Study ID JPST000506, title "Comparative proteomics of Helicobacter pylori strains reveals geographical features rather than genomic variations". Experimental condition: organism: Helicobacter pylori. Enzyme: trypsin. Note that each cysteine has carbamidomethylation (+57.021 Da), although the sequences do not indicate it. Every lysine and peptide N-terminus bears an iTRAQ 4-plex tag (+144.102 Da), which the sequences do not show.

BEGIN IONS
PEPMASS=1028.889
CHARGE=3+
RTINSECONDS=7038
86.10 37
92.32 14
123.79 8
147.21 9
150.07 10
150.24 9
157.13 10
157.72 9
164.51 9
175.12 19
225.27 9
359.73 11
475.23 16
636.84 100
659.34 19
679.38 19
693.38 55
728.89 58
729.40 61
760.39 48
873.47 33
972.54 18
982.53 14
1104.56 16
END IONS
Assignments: 175.12 y1 | 475.23 y4 | 659.34 y6 | 760.39 y7 | 873.47 y8 | 972.54 y9 | 1104.56 b8 | 636.84 b10²⁺ | 693.38 b11²⁺ | 728.89 b12²⁺ | 982.53 y19-NH3²⁺ | 86.10 imm(L/I) | 729.40 b12²⁺ M+1
Putative peptide: FETERPSLPAIALNTDNVVLTAIANDR (prob. 0.90)
Modified residues: only the fixed ones
Calculated monoisotopic mass: 3083.6373 Da
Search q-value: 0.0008
Order not fixed by the main ion series: F1-L8, P9-A10, L13-V18, A22-I23, A24-D26